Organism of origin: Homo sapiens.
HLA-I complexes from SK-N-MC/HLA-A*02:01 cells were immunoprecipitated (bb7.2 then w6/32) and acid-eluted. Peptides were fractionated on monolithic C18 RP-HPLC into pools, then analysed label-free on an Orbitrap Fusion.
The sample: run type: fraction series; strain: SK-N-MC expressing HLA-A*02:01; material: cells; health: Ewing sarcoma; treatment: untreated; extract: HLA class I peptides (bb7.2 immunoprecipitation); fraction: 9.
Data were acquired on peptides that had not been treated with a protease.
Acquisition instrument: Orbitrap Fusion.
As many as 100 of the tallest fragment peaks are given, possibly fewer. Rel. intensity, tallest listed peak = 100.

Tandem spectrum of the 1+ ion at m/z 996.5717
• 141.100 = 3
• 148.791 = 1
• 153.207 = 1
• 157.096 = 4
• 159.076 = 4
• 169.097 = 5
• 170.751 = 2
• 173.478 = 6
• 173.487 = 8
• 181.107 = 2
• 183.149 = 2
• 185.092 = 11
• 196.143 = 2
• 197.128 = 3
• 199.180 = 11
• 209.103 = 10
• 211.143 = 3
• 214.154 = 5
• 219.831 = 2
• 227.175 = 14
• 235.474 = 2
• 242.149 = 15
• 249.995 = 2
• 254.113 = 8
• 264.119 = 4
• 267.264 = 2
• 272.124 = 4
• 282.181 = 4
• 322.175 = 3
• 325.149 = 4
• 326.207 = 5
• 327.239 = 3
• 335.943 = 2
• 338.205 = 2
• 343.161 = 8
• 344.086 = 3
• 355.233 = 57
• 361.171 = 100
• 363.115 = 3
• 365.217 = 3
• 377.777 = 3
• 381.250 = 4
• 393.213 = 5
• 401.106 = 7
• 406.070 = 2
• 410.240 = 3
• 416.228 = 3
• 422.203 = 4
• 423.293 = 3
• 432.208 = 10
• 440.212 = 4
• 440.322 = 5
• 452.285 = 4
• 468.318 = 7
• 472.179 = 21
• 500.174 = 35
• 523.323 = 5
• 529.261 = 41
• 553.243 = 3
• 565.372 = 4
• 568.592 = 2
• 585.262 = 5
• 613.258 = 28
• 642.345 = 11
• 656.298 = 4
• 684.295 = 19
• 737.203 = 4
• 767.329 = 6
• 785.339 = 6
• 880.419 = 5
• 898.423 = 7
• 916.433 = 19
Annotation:
141.100	PA-CO internal
157.096	PS-CO internal
159.076	y2-H2O
169.097	PA internal
183.149	LP-CO internal
185.092	PS internal
199.180	a2
211.143	LP internal
214.154	LQ-CO internal
227.175	b2
242.149	LQ internal
254.113	PSS-H2O internal
264.119	y3
272.124	PSS internal
282.181	LPA internal
327.239	a3
343.161	y4-H2O
355.233	b3
361.171	y4
410.240	QLPA internal
432.208	y5
440.212	PAPSS internal
440.322	a4
452.285	LQLP internal
468.318	b4
529.261	y6
565.372	b5
642.345	y7
Potential peptides:
1. LLQLPAPSSA (almost certain)
Elemental formula: C45H77N11O14
Mass error: -0.7 ppm
Bond coverage: 6 of 9
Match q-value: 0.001
Protein match: Collagen triple helix repeat-containing protein 1 (CTHRC1, Q96CG8)
Species: Homo sapiens
Observed mass: 995.564 Da